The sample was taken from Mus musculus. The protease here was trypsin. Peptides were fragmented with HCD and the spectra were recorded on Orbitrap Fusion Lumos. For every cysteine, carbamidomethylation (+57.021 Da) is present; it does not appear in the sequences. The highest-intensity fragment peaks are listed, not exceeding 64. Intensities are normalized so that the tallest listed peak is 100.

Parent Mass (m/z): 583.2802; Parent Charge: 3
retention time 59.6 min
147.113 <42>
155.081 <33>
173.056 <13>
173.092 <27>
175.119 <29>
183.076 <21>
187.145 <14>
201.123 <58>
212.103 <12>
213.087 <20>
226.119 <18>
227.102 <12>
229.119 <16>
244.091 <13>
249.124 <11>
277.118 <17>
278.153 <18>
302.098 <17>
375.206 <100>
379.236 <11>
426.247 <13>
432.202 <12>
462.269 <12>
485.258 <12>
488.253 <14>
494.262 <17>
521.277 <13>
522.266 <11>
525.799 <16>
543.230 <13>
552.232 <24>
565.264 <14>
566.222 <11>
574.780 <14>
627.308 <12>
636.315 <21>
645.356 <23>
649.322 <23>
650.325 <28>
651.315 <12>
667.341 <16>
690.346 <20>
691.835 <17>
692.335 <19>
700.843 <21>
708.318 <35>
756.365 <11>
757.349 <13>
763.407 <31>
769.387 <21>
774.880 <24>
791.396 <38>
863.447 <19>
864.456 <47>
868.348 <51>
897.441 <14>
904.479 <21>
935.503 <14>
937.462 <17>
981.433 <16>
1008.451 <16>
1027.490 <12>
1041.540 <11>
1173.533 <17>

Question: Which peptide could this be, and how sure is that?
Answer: EAFEETHLTSLDPMK
Conf.: 0.99

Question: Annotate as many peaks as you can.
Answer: 375.21 [y3], 147.11 [y1], 791.40 [y7], 173.09 [a2], 700.84 [y12 2+], 183.08 [b2-H2O], 636.32 [y11 2+], 904.48 [y8], 690.35 [y6], 692.34 [y12-H2O 2+ 13C], 278.15 [y2], 691.84 [y12-H2O 2+], 521.28 [y9 2+], 627.31 [y11-H2O 2+], 1041.54 [y9]
Probably co-isolated: TAGPQSQVLCGVMMDR (3+), giving 175.12 [y1], 708.32 [y6], 769.39 [b8], 868.35 [y7], 981.43 [y8]